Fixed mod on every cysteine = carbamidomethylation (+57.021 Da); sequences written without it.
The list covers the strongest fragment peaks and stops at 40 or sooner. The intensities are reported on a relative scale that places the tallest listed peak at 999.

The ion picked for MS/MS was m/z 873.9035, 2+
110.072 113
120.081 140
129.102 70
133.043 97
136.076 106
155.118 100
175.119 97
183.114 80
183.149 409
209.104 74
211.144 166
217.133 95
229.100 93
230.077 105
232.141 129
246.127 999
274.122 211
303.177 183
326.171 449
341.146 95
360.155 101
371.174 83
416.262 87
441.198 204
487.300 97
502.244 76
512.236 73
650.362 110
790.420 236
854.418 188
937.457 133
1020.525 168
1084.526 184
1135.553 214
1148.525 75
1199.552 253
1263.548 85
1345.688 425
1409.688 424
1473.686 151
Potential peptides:
- CLPLDFM(+15.99)GM(+15.99)YALAGR, probability 0.99
Modified residues: oxidation on M7 and oxidation on M9 | Formula: C76H119N19O22S3 | Monoisotopic mass: 1745.7939 Da | Intensity explained: 63% | Cleavages seen: 11 of 14 | Precursor neutral mass: 1745.792 Da | Stretches of unproven order: C1-L2, F6-M7, G8-M9
Matched peaks:
mz,ion
175.119,y1
232.141,y2
303.177,y3
416.262,y4
487.300,y5
650.362,y6
854.418,y8
1148.525,y10
1263.548,y11
1473.686,y13
274.122,b2
371.174,b3
790.420,y8-CH4SO
937.457,y9-CH4SO
1084.526,y10-CH4SO
1199.552,y11-CH4SO
1409.688,y13-CH4SO
133.043,a1
246.127,a2
326.171,int(PLD)
120.081,Imm-F
136.076,Imm-Y

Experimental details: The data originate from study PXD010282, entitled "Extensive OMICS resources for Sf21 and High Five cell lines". The study covers Spodoptera frugiperda and Trichoplusia ni. Sample conditions: strain: Sf21; material: cells; extract: tryptic peptides, high pH reversed-phase prefractionated; method: MaxQuant Andromeda peak list, HCD FTMS. Enzyme: trypsin. Processing: isotope clusters collapsed and converted to charge 1; other peaks left as measured.